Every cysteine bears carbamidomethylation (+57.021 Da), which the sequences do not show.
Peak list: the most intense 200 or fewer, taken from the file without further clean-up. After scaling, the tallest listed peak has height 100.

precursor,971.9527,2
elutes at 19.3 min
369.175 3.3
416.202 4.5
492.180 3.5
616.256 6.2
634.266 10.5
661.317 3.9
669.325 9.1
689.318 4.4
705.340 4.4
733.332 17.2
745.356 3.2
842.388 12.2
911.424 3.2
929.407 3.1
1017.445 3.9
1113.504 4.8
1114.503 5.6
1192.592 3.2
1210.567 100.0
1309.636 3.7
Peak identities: 745.356 [y6] | 842.388 [y7 +P] | 1113.504 [y10 +PSS] | 1210.567 [y11 +P] | 1309.636 [y12 +V] | 634.266 [b6] | 733.332 [b7 +V] | 911.424 [y8-18] | 616.256 [b6-18] | 705.340 [a7] | 369.175 [internal PPSS] | 1114.503 [y10 isotope]
Sequence: AAGWTM[+15.9949]VPPSSPPTDEQR
Conf.: 85%
Modifications: oxidation on M6
Monoisotopic mass: 1941.8891 Da
Matched intensity: 83%
Backbone bonds with an ion: 5 of 17
Source protein: Elicitin (P43SY_003512, A0AAD5L9D0)
Order not fixed by the main ion series: A1-M6, P9-S11, P13-R18

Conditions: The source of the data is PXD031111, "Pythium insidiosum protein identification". The sample is from Pythium sp. PV So7. The sample: strain: Pi-S; material: cell-free culture filtrate; medium: Sabouraud dextrose broth; time: 7 days; treatment: 37 °C (body temperature). For digestion, trypsin was used. For these measurements the instrument was Bruker Daltonics micrOTOF series.